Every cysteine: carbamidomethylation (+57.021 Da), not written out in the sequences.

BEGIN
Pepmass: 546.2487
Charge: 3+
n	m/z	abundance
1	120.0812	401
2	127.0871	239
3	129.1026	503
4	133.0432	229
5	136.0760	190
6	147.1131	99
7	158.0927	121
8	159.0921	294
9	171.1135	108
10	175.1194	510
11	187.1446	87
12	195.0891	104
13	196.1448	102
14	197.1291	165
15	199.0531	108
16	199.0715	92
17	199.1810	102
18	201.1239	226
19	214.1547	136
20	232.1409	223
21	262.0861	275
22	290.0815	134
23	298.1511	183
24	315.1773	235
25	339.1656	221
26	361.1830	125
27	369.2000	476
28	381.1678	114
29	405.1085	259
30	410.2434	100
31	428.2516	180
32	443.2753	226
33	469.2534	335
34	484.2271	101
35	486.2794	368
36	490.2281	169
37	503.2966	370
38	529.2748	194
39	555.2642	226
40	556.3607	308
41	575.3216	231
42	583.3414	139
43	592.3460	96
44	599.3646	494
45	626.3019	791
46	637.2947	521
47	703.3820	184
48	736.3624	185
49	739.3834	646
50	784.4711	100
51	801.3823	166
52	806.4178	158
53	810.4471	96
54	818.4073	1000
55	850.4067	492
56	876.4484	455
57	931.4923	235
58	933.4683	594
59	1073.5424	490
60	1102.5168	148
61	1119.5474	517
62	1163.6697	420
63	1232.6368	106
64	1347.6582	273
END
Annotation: 175.12 y1 +R | 369.20 y3 +GH | 484.23 y4 +D | 555.26 y5 +A | 626.30 y6 +A | 739.38 y7 +L | 876.45 y8 +H | 933.47 y9 +G | 1119.55 y10 +W | 1232.64 y11 +I | 1347.66 y12 +D | 290.08 b2 +CE | 405.11 b3 +D | 158.09 y1-17 | 1102.52 y10-17 | 133.04 a1 | 262.09 a2 | 381.17 int(WGH) | 159.09 immonium W
Best match: CEDIWGHLAADGHR
Estimated probability: 99%
Calculated mass: 1635.7212 Da
Precursor mass error: +1.9 ppm
Bonds covered: 11 of 13
Protein: ATP-dependent RNA helicase RhlB (rhlB, A0AB37VP67)
Residues: 269-282
Measured neutral mass: 1635.724 Da
Order not shown by the fragments: C1-E2, G12-H13

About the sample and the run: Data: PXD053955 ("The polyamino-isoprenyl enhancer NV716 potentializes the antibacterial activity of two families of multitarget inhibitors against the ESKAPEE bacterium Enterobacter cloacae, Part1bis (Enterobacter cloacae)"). Derived from Enterobacter cloacae. The study tests whether the membrane-permeabilizing enhancer NV716 lets oxadiazolone (OX) and cyclipostin/cyclophostin (CyC) inhibitors act on Enterobacter cloacae. It identifies their protein targets by click-chemistry activity-based protein profiling. Cultures were treated with alkyne probes iBPyneOX or CyC32yne plus NV716, or DMSO plus NV716 as the control. Biotin-clicked proteins were enriched on streptavidin and compared by label-free quantification. Sample details: strain: ATCC 23355; material: cell lysate; extract: streptavidin enrichment of click-labelled proteins. Protease: trypsin. MS instrument: Q Exactive Plus. Processing: isotope clusters collapsed and converted to charge 1; other peaks left as measured.